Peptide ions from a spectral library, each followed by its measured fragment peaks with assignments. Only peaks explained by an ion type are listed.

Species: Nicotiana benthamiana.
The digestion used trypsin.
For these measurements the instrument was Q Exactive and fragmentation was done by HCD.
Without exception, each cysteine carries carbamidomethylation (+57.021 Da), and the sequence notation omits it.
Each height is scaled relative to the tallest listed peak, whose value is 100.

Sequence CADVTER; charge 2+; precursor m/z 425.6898
175.119 20 y1
204.080 71 a2
231.098 6 internal-TE
232.075 17 b2
347.103 19 b3
388.182 6 y3-NH3
405.209 33 y3
416.687 6 prec-H2O++
504.277 41 y4
619.305 100 y5
690.345 37 y6
Probability correct: 99%

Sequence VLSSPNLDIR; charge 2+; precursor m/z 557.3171
158.092 3 y1-NH3
173.128 3 internal-LS-CO
175.119 16 y1
183.113 3 internal-LS-H2O
185.164 59 a2
201.123 11 internal-LS
212.102 3 internal-PN
213.159 29 b2
229.117 11 internal-LD
282.180 4 b3-H2O
288.202 35 y2
300.192 4 b3
364.208 10 y6++
398.720 2 y7-H2O++
403.231 3 y3
407.727 3 y7++
440.213 4 internal-PNLD
516.318 3 y4
630.358 3 y5
710.378 2 y6-NH3
727.407 37 y6
814.437 19 y7
883.464 2 y8-H2O
884.455 3 y8-NH3
901.470 100 y8
1014.552 7 y9
Probability correct: 99%

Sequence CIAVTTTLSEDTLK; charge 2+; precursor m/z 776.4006
173.128 3 internal-VT-CO
183.112 8 internal-VT-H2O
185.128 4 internal-IA
197.129 3 internal-TL-H2O
201.123 5 internal-VT
215.138 5 internal-TL
246.126 100 a2
274.122 51 b2
345.159 64 b3
361.245 4 y3
416.233 6 a4
444.229 8 b4
476.273 6 y4
605.315 4 y5
692.345 15 y6
805.428 8 y7
906.471 13 y8
1007.523 23 y9
1090.560 6 y10-H2O
1108.572 56 y10
1207.645 25 y11
1260.678 4 y12-H2O
1278.676 49 y12
Probability correct: 99%